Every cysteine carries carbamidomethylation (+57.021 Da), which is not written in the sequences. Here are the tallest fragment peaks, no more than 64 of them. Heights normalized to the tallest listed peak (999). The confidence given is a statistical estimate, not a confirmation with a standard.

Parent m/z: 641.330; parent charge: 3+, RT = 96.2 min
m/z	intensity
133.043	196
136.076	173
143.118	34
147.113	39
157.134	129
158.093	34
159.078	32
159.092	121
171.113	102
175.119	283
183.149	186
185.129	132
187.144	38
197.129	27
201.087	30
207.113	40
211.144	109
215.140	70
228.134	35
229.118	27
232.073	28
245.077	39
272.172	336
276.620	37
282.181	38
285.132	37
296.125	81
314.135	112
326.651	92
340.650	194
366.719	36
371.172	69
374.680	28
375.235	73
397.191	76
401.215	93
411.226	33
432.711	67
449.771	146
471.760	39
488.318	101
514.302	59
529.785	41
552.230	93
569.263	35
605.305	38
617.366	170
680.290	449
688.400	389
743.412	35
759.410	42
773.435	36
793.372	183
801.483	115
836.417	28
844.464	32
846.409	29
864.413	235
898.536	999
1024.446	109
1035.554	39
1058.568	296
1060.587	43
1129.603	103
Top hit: GHGGGWQLACPLAEISLR [0.99]
Chemical formula: C84H132N26O24S | Calculated monoisotopic mass: 1920.9629 Da | Backbone bonds with an ion: 11 of 17 | Protein: Transcriptional regulator, BadM/Rrf2 family (Pden_1422, A1B1X9) | Taxon: Paracoccus denitrificans | Precursor neutral mass: 1920.968 Da | Order not fixed by the main ion series: G1-W6, S16-L17
Peak labels:
133.043	196	imm. C(cam)
136.076	173	?
143.118	34	?
147.113	39	?
157.134	129	int LA-CO
158.093	34	y1-NH3
159.078	32	?
159.092	121	imm. W
171.113	102	?
175.119	283	y1
183.149	186	int PL-CO
185.129	132	int LA
187.144	38	?
197.129	27	?
201.087	30	int AE
207.113	40	?
211.144	109	int PL
215.140	70	?
228.134	35	?
229.118	27	?
232.073	28	int AC
245.077	39	?
272.172	336	?
276.620	37	b6²⁺
282.181	38	int PLA
285.132	37	?
296.125	81	?
314.135	112	?
326.651	92	?
340.650	194	b7²⁺
366.719	36	?
371.172	69	int CPL
374.680	28	?
375.235	73	y3
397.191	76	b8²⁺
401.215	93	?
411.226	33	int PLAE
432.711	67	b9²⁺
449.771	146	y8²⁺
471.760	39	?
488.318	101	y4
514.302	59	?
529.785	41	y9²⁺
552.230	93	b6
569.263	35	?
605.305	38	?
617.366	170	y5
680.290	449	b7
688.400	389	y6
743.412	35	?
759.410	42	?
773.435	36	?
793.372	183	b8
801.483	115	y7
836.417	28	a9
844.464	32	?
846.409	29	b9-H2O
864.413	235	b9
898.536	999	y8
1024.446	109	b10
1035.554	39	?
1058.568	296	y9
1060.587	43	?
1129.603	103	y10

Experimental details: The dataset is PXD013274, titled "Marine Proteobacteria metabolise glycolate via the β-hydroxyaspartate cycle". Material from Paracoccus denitrificans PD1222 was analysed. Conditions of this sample: strain: PD1222; material: cells; time: mid-exponential phase; extract: SDS lysate, tryptic peptides (SP3). The peptides result from digestion with trypsin. MS/MS acquired on Q Exactive.